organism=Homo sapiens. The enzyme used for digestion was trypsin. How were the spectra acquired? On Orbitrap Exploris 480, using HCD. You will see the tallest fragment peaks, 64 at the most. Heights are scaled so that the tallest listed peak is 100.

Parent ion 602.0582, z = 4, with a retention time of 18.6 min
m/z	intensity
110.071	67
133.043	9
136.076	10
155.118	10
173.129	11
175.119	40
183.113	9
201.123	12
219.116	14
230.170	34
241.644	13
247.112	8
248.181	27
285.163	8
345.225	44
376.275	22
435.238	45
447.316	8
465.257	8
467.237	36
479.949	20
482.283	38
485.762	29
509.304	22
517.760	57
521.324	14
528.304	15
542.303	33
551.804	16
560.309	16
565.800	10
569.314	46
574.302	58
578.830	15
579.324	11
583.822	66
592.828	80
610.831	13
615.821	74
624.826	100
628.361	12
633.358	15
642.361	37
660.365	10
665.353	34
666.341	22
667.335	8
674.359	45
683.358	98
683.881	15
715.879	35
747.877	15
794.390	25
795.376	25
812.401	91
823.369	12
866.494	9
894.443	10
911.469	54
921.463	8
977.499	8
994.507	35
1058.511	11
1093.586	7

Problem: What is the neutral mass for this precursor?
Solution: Neutral mass: 2404.204 Da; formula: (m/z − 1.00728) × 4.

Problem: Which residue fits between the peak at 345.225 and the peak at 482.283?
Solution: A difference of 137.058 is observed; it matches histidine (H), residue mass 137.059.

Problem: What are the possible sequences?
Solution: [TMT6plex]-M[Oxidation]RPSTDTITVM[Oxidation]VENSHGLR
Chance of being right: 99%

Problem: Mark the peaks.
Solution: 175.119: y1 | 345.225: y3 | 482.283: y4 | 241.644: y4 2+ | 569.314: y5 | 285.163: y5 2+ | 683.358: y6 | 812.401: y7 | 911.469: y8 | 1058.511: y9 | 794.390: y14 2+ | 467.237: b6 2+ | 517.760: b7 2+ | 574.302: b8 2+ | 624.826: b9 2+ | 674.359: b10 2+ | 747.877: b11 2+ | 465.257: y4-NH3 | 665.353: y6-H2O | 795.376: y7-NH3 | 894.443: y8-NH3 | 994.507: y9-CH4SO | 615.821: b9-H2O 2+ | 173.129: int TV-CO | 183.113: int TV-H2O | 201.123: int TV | 219.116: int VM[Oxidation]-CO | 247.112: int VM[Oxidation] | 110.071: H immonium | 230.170: intact tag

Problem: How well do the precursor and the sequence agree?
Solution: Since the calculated m/z is 602.0583, the error works out to -0.2 ppm.

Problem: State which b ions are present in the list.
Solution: b6, b7, b8, b9, b10 and b11.